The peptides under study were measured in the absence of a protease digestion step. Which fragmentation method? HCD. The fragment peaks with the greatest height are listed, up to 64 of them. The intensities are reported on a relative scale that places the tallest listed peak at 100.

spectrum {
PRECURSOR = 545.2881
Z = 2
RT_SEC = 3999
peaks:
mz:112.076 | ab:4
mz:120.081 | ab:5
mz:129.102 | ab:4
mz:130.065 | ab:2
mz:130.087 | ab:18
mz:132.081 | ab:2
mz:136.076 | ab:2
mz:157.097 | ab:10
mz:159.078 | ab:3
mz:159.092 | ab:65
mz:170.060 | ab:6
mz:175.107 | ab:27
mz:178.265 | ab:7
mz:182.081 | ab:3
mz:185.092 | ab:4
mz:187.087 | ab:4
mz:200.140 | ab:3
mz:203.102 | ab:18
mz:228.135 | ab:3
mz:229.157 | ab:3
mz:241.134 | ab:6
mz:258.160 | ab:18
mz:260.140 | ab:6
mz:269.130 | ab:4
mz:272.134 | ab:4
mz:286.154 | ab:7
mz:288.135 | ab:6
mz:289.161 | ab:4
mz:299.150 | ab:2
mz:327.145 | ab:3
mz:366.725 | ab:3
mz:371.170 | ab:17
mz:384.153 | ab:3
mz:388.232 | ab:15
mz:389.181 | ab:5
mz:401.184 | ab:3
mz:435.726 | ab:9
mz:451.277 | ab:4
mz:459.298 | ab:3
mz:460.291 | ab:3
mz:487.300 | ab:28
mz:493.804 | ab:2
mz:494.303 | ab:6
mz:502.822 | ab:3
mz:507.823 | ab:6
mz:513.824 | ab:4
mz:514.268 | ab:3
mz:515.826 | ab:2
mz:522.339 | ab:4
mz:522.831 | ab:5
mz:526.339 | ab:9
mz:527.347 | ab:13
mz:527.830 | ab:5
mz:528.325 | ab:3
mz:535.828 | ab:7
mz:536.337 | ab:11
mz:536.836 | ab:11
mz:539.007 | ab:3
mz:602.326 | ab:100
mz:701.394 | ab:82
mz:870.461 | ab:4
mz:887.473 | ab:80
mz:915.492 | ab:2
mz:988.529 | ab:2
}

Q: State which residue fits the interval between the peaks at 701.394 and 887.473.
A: Gap 186.079: tryptophan (W), residue mass 186.079.

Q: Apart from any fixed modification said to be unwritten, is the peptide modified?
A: No, there is none to report.

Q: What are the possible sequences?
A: TTWVDVVNR
Conf.: firm, 99%

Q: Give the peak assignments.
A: 289.161 [y2 +NR]; 388.232 [y3 +V]; 487.300 [y4 +V]; 602.326 [y5 +D]; 701.394 [y6 +V]; 887.473 [y7 +W]; 988.529 [y8 +T]; 203.102 [b2 +TT]; 389.181 [b3 +W]; 272.134 [y2-NH3]; 435.726 [y7-NH3 2+]; 185.092 [b2-H2O]; 371.170 [b3-H2O]; 175.107 [a2]; 258.160 [int. WV-CO]; 260.140 [int. TW-CO]; 286.154 [int. WV]; 288.135 [int. TW]; 401.184 [int. WVD]; 159.092 [immonium W]